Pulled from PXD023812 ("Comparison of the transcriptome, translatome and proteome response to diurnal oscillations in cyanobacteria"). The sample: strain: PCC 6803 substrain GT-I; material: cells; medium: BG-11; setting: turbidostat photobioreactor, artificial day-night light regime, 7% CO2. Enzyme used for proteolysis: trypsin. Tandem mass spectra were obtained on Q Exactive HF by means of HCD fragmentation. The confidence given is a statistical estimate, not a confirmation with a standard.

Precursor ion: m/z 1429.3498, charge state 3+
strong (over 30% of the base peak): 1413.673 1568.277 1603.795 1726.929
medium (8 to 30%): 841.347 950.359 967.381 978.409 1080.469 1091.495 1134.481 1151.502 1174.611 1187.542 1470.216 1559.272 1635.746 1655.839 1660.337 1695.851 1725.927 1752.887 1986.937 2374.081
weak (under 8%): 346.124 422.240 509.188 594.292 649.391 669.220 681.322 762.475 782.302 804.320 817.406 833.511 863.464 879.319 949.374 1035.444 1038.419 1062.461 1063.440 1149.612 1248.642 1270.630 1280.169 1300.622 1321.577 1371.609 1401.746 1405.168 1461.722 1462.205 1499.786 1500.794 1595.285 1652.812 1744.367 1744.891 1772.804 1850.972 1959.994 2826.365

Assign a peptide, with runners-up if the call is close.
YSEEC[Carbamidomethyl]LNALAPVLPELIGGSADLTHSNLTELHC[Carbamidomethyl]SGDFQK
Confidence: 99%
Alternatives: none

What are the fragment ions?
422.240 y3
594.292 y5
681.322 y6
841.347 y7
978.409 y8
1091.495 y9
1321.577 y11
1635.746 y14
1772.804 y15
1986.937 y17
2374.081 y22
1187.542 y22^2
1300.622 y24^2
1413.673 y26^2
1470.216 y27^2
1568.277 y29^2
1603.795 y30^2
1660.337 y31^2
1695.851 y32^2
1752.887 y33^2
509.188 b4
669.220 b5
782.302 b6
967.381 b8
1080.469 b9
1151.502 b10
1405.168 y26-17^2
1559.272 y29-18^2
1595.285 y30-17^2
1744.367 y33-17^2
879.319 b7-17
949.374 b8-18
950.359 b8-17
1062.461 b9-18
1063.440 b9-17
1134.481 b10-17
346.124 int(SEE)
649.391 int(PVLPEL)

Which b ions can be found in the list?
b4, b5, b6, b8, b9 and b10.

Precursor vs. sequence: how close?
That is an error of -0.7 ppm, since the calculated m/z is 1429.3509.